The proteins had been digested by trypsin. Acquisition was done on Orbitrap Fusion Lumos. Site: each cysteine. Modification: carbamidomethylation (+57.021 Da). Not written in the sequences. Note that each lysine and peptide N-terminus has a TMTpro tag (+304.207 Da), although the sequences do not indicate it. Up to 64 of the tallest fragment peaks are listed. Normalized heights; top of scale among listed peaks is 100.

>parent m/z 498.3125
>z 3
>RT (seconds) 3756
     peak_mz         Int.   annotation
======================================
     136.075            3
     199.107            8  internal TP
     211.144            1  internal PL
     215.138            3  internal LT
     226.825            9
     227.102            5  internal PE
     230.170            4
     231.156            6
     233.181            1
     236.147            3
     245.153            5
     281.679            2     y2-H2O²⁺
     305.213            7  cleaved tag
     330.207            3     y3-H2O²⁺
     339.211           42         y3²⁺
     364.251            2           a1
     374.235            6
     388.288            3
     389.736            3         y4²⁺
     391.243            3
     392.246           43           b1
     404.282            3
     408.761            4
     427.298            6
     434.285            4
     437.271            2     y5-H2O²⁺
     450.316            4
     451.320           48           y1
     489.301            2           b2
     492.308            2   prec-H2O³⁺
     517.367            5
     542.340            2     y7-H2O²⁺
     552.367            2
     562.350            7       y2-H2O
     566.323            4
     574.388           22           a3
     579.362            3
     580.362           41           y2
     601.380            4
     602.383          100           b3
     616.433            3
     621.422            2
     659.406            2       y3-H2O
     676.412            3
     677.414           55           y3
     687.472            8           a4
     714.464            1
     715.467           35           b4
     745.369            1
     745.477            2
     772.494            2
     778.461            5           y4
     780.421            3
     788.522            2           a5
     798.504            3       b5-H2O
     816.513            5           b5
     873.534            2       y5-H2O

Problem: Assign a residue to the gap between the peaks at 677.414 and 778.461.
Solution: A residue mass of 101.048, that of threonine (T), matches the observed gap of 101.047.

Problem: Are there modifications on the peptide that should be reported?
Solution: Modifications to report: none.

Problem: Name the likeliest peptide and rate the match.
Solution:
- SPLLTPEK 0.99

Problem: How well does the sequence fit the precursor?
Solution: A theoretical m/z of 498.3125 puts the error at -0.1 ppm.

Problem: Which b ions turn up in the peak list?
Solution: b1, b2, b3, b4 and b5.

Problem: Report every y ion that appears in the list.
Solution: y1, y2, y3 and y4.